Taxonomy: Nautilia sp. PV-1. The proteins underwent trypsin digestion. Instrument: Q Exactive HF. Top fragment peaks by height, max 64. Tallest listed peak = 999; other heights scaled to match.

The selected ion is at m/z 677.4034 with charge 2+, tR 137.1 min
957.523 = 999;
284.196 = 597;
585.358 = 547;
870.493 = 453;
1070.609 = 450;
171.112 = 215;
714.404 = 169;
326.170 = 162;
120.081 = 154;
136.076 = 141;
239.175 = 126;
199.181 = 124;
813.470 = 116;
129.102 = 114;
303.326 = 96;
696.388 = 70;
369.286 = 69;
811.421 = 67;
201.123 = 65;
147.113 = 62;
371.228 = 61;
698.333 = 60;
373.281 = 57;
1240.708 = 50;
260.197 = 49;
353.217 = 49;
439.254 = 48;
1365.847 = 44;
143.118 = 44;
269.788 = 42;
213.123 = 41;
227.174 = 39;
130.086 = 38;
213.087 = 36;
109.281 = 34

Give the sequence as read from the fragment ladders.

With m/z 677.4034 and charge 2+, the precursor has a neutral mass of 1352.792 Da.

Beginning at water plus a proton (19.018), read the y ions from the C-terminus:
y1 147.113: +128.095 = K
y2 260.197: +113.084 = L/I
y3 373.281: +113.084 = L/I
y5 585.358: +212.077 = a gap consistent with D + P
y6 714.404: +129.046 = E
y7 813.470: +99.066 = V
y8 870.493: +57.023 = G
y9 957.523: +87.030 = S
y10 1070.609: +113.086 = L/I
y12 1240.708: +170.099 = a gap consistent with A + V, or G + L/I
Between the last y ion and the whole peptide (MH+): 113.09 = L/I

b ions in order from the N-terminus, measured from a proton (1.007):
b2 171.112: +170.105 = a gap consistent with A + V, or G + L/I
b3 284.196: +113.084 = L/I

Across the two ladders, b 171.112 to the complement of y 1240.708: 57.01 = G

Partial sequence: LGLLSGVE<212.077>LLK. Each L may be isoleucine.

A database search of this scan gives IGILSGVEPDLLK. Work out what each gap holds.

- PD: calculated 212.080, observed 212.077
The whole peptide comes to 1352.792 Da, against 1352.792 measured.

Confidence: almost certain
Labelled peaks: 147.113 [y(1)] | 260.197 [y(2)] | 373.281 [y(3)] | 585.358 [y(5)] | 714.404 [y(6)] | 813.470 [y(7)] | 870.493 [y(8)] | 957.523 [y(9)] | 1070.609 [y(10)] | 1240.708 [y(12)] | 171.112 [b(2)] | 284.196 [b(3)] | 129.102 [y(1)-H2O] | 130.086 [y(1)-NH3] | 696.388 [y(6)-H2O] | 143.118 [a(2)] | 199.181 [IL-CO internal] | 201.123 [LS internal] | 213.087 [PD internal] | 227.174 [IL internal] | 326.170 [VEP internal] | 371.228 [GILS internal] | 439.254 [PDLL internal]